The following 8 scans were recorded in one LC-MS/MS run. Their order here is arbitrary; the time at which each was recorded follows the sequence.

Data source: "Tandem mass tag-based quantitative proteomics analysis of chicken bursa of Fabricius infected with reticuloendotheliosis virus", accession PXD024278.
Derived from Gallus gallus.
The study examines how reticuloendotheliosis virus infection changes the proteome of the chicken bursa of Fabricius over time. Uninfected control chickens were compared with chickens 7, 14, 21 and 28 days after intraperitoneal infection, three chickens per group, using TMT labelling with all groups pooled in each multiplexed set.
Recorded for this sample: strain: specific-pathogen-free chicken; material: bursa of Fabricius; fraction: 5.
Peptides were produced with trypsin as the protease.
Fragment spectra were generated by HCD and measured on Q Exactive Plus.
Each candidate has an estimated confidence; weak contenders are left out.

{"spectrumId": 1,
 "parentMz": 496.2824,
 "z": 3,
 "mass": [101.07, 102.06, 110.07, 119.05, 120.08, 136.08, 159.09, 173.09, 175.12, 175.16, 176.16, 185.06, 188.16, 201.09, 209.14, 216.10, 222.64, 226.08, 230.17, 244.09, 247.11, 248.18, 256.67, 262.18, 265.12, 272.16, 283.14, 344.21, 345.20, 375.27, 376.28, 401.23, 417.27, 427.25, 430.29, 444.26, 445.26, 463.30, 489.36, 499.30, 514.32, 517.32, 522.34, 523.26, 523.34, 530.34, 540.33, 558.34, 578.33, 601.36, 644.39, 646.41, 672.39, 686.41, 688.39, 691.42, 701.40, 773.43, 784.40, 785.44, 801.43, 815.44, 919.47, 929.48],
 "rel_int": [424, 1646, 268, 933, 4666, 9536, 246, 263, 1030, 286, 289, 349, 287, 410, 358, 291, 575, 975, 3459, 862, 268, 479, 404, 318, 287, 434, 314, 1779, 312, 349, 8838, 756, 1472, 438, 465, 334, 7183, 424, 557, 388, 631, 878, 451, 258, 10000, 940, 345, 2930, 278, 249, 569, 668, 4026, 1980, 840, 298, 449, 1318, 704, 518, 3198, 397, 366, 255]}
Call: (+229.16)-NTLNEYFK(+229.16)
Match confidence: firm
Ions assigned: 376.28 [y1] | 523.34 [y2] | 262.18 [y2^2+] | 686.41 [y3] | 929.48 [y5] | 344.21 [b1] | 445.26 [b2] | 558.34 [b3] | 672.39 [b4] | 801.43 [b5] | 427.25 [b2-H2O] | 540.33 [b3-H2O] | 784.40 [b5-NH3] | 417.27 [a2] | 644.39 [a4] | 773.43 [a5] | 216.10 [int(NE-CO)] | 226.08 [int(NE-H2O)] | 244.09 [int(NE)] | 102.06 [immonium E] | 120.08 [immonium F] | 136.08 [immonium Y] | 230.17 [tag ion]
Eluted at 23.2 min

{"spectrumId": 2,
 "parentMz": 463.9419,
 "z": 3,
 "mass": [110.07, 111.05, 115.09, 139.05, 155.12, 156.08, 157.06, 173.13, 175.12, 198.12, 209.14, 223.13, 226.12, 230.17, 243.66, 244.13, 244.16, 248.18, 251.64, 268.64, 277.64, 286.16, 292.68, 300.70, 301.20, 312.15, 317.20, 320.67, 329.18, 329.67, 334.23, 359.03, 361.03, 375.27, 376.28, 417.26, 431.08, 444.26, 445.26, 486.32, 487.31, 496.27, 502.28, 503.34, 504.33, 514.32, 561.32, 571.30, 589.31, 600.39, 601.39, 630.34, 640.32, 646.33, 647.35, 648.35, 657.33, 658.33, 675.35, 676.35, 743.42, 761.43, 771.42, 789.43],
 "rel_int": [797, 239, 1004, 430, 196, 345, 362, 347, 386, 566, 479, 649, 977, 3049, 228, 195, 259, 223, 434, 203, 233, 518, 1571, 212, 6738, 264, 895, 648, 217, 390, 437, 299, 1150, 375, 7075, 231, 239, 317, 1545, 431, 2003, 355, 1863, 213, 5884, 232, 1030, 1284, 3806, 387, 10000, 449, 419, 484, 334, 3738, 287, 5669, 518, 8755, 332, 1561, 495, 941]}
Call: (+229.16)-SQGSSIPQK(+229.16)
Match confidence: firm
Ions assigned: 376.28 [y1] | 504.33 [y2] | 601.39 [y3] | 301.20 [y3^2+] | 317.20 [b1] | 445.26 [b2] | 502.28 [b3] | 589.31 [b4] | 676.35 [b5] | 789.43 [b6] | 486.32 [y2-H2O] | 487.31 [y2-NH3] | 244.16 [y2-NH3^2+] | 292.68 [y3-NH3^2+] | 571.30 [b4-H2O] | 658.33 [b5-H2O] | 771.42 [b6-H2O] | 417.26 [a2] | 561.32 [a4] | 648.35 [a5] | 761.43 [a6] | 198.12 [int(PQ-CO)] | 226.12 [int(PQ)] | 230.17 [tag ion]
Eluted at 12.6 min

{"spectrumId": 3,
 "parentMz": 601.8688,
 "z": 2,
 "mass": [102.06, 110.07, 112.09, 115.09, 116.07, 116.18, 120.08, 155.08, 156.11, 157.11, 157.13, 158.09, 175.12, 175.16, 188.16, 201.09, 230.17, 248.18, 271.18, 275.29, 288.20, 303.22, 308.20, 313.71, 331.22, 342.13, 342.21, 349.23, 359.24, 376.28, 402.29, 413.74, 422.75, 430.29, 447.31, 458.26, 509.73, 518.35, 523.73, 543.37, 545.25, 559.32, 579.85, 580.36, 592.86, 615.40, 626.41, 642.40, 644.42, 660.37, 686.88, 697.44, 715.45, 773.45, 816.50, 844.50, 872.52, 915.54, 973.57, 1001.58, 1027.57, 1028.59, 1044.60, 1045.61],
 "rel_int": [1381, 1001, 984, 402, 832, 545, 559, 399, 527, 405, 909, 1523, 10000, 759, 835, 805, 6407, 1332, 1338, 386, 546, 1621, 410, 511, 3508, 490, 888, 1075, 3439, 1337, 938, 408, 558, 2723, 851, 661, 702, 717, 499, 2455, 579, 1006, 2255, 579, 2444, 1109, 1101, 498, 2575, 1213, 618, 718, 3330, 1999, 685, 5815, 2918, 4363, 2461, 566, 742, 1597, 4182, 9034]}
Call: (+229.16)-TVLTAEALR
Match confidence: firm
Ions assigned: 175.12 [y1] | 288.20 [y2] | 359.24 [y3] | 559.32 [y5] | 660.37 [y6] | 773.45 [y7] | 872.52 [y8] | 331.22 [b1] | 430.29 [b2] | 543.37 [b3] | 644.42 [b4] | 715.45 [b5] | 844.50 [b6] | 915.54 [b7] | 157.11 [y1-H2O] | 158.09 [y1-NH3] | 271.18 [y2-NH3] | 342.21 [y3-NH3] | 626.41 [b4-H2O] | 697.44 [b5-H2O] | 303.22 [a1] | 402.29 [a2] | 816.50 [a6] | 592.86 [prec-H2O^2+] | 201.09 [int(AE)] | 102.06 [immonium E] | 112.09 [immonium R-NH3] | 230.17 [tag ion]
Eluted at 20.8 min

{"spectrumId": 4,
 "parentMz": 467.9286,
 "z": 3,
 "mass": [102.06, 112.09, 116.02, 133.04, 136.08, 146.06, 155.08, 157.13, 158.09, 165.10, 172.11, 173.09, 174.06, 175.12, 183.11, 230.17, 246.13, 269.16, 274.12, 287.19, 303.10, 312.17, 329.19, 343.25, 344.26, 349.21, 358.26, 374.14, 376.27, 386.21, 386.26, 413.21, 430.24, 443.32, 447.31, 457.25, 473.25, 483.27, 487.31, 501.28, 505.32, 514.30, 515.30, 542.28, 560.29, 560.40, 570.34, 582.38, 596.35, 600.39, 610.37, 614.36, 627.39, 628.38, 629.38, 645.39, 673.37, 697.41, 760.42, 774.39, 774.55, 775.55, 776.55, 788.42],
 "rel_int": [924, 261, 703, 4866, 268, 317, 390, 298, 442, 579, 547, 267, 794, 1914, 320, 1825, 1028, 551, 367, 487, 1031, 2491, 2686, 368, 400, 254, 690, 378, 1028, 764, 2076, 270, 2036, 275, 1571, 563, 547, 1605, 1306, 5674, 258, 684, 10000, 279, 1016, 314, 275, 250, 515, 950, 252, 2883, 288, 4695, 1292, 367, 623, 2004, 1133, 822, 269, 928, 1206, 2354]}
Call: (+229.16)-GVEIC(+57.02)IATPGR
Match confidence: firm
Ions assigned: 175.12 [y1] | 329.19 [y3] | 165.10 [y3^2+] | 430.24 [y4] | 501.28 [y5] | 614.36 [y6] | 774.39 [y7] | 287.19 [b1] | 386.26 [b2] | 515.30 [b3] | 628.38 [b4] | 788.42 [b5] | 158.09 [y1-NH3] | 312.17 [y3-NH3] | 413.21 [y4-NH3] | 483.27 [y5-H2O] | 596.35 [y6-H2O] | 610.37 [b4-H2O] | 358.26 [a2] | 487.31 [a3] | 600.39 [a4] | 760.42 [a5] | 155.08 [int(PG)] | 173.09 [int(AT)] | 246.13 [int(IC(+57.02)-CO)] | 274.12 [int(IC(+57.02))] | 102.06 [immonium E] | 112.09 [immonium R-NH3] | 133.04 [immonium C(cam)] | 230.17 [tag ion]
Eluted at 22.7 min

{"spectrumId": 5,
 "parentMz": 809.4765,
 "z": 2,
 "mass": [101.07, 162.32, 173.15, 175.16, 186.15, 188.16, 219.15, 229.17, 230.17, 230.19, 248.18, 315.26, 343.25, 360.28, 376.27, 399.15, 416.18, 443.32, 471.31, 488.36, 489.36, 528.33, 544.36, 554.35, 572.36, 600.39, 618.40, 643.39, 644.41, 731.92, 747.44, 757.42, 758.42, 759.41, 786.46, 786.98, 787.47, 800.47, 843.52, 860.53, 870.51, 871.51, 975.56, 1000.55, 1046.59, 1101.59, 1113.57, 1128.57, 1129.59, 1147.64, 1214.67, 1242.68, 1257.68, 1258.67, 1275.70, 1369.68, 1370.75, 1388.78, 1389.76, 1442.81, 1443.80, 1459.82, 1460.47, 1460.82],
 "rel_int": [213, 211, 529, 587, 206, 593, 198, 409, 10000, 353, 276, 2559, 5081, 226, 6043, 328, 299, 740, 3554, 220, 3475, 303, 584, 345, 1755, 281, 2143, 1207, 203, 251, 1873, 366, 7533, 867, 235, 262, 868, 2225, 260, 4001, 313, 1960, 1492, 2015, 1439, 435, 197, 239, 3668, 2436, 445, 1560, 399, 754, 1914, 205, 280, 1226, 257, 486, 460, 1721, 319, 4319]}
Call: (+229.16)-LQTADIEEIK(+229.16)
Match confidence: firm
Ions assigned: 376.27 [y1] | 489.36 [y2] | 618.40 [y3] | 747.44 [y4] | 860.53 [y5] | 975.56 [y6] | 1046.59 [y7] | 1147.64 [y8] | 1275.70 [y9] | 343.25 [b1] | 471.31 [b2] | 572.36 [b3] | 643.39 [b4] | 758.42 [b5] | 871.51 [b6] | 1000.55 [b7] | 1129.59 [b8] | 1242.68 [b9] | 600.39 [y3-H2O] | 1257.68 [y9-H2O] | 1258.67 [y9-NH3] | 554.35 [b3-H2O] | 315.26 [a1] | 443.32 [a2] | 544.36 [a3] | 843.52 [a6] | 1101.59 [a8] | 800.47 [prec-H2O^2+] | 416.18 [int(QTAD)] | 101.07 [immonium Q] | 230.17 [tag ion]
Eluted at 24.9 min

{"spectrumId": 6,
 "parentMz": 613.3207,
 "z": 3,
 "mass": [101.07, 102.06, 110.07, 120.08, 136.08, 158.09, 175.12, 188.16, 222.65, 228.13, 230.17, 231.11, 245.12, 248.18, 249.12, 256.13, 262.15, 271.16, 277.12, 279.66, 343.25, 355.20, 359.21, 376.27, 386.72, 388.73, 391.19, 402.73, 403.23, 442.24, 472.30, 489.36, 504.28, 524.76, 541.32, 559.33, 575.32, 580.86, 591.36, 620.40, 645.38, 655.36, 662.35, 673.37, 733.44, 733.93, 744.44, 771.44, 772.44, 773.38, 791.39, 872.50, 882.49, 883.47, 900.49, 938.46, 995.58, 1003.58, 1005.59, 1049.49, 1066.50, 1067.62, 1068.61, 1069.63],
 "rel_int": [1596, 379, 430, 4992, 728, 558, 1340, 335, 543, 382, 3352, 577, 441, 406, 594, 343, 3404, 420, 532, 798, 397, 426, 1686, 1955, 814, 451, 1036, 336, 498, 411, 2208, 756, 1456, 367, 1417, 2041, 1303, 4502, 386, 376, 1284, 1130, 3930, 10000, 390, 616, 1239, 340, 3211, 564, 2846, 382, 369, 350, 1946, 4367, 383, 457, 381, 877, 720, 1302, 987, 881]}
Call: (+229.16)-EISNVQFESAIESR
Match confidence: firm
Ions assigned: 175.12 [y1] | 262.15 [y2] | 391.19 [y3] | 504.28 [y4] | 575.32 [y5] | 662.35 [y6] | 791.39 [y7] | 938.46 [y8] | 359.21 [b1] | 472.30 [b2] | 559.33 [b3] | 673.37 [b4] | 772.44 [b5] | 900.49 [b6] | 158.09 [y1-NH3] | 245.12 [y2-NH3] | 773.38 [y7-H2O] | 1049.49 [y9-NH3] | 524.76 [y9-H2O^2+] | 541.32 [b3-H2O] | 655.36 [b4-H2O] | 882.49 [b6-H2O] | 883.47 [b6-NH3] | 645.38 [a4] | 744.44 [a5] | 872.50 [a6] | 228.13 [int(VQ)] | 249.12 [int(FE-CO)] | 277.12 [int(FE)] | 101.07 [immonium Q] | 102.06 [immonium E] | 120.08 [immonium F] | 230.17 [tag ion]
Eluted at 23.7 min

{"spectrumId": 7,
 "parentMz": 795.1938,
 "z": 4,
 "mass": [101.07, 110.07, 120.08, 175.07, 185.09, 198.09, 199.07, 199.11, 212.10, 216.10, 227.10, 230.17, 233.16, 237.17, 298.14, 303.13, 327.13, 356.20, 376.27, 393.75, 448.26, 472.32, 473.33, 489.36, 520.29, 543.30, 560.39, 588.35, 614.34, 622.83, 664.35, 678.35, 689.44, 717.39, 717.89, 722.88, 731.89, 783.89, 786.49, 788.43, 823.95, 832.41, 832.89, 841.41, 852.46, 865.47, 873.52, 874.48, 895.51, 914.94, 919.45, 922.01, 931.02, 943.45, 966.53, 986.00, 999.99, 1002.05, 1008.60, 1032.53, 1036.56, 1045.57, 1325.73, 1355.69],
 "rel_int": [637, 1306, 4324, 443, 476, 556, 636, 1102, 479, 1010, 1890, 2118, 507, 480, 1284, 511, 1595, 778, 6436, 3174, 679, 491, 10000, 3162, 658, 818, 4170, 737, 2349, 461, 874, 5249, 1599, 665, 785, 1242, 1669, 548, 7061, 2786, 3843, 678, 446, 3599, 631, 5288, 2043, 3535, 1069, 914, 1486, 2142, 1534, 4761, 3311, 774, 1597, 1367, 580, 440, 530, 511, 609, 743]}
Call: (+229.16)-NAQAPLALTESHLATLAASSQSPEAIK(+229.16)
Match confidence: firm
Ions assigned: 376.27 [y1] | 489.36 [y2] | 560.39 [y3] | 689.44 [y4] | 786.49 [y5] | 393.75 [y5^2+] | 873.52 [y6] | 543.30 [b3] | 614.34 [b4] | 895.51 [b7] | 1008.60 [b8] | 1325.73 [b11] | 731.89 [b12^2+] | 788.43 [b13^2+] | 823.95 [b14^2+] | 874.48 [b15^2+] | 931.02 [b16^2+] | 966.53 [b17^2+] | 1002.05 [b18^2+] | 1045.57 [b19^2+] | 722.88 [b12-H2O^2+] | 865.47 [b15-H2O^2+] | 922.01 [b16-H2O^2+] | 1036.56 [b19-H2O^2+] | 175.07 [int(SS)] | 185.09 [int(SP)] | 198.09 [int(SQ-H2O)] | 199.11 [int(PE-CO)] | 216.10 [int(SQ)] | 227.10 [int(PE)] | 298.14 [int(PEA)] | 303.13 [int(SSQ)] | 101.07 [immonium Q] | 110.07 [immonium H] | 230.17 [tag ion]
Eluted at 28.7 min

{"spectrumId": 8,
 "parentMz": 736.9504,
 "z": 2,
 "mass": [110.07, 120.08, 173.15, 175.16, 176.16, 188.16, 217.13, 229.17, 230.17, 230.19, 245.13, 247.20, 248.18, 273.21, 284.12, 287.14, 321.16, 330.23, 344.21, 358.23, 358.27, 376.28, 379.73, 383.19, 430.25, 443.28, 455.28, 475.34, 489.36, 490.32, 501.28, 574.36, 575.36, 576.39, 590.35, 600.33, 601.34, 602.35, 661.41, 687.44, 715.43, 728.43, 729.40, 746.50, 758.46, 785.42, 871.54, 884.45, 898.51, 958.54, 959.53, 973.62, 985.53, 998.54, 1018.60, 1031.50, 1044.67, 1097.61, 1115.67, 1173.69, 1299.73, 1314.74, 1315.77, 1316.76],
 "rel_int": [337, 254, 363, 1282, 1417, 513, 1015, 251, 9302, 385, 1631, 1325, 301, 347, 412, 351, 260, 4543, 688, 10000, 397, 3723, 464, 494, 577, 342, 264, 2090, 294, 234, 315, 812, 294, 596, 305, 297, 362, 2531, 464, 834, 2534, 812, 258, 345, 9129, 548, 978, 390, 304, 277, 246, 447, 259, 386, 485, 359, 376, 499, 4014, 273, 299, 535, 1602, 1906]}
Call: (+229.16)-QPFLPGEVK(+229.16)
Match confidence: firm
Ions assigned: 376.28 [y1] | 475.34 [y2] | 661.41 [y4] | 758.46 [y5] | 379.73 [y5^2+] | 871.54 [y6] | 1115.67 [y8] | 358.23 [b1] | 455.28 [b2] | 602.35 [b3] | 715.43 [b4] | 998.54 [b7] | 1097.61 [b8] | 330.23 [a1] | 574.36 [a3] | 687.44 [a4] | 728.43 [prec-NH3^2+] | 217.13 [int(PF-CO)] | 245.13 [int(PF)] | 284.12 [int(PGE)] | 383.19 [int(PGEV)] | 120.08 [immonium F] | 230.17 [tag ion]
Eluted at 24.8 min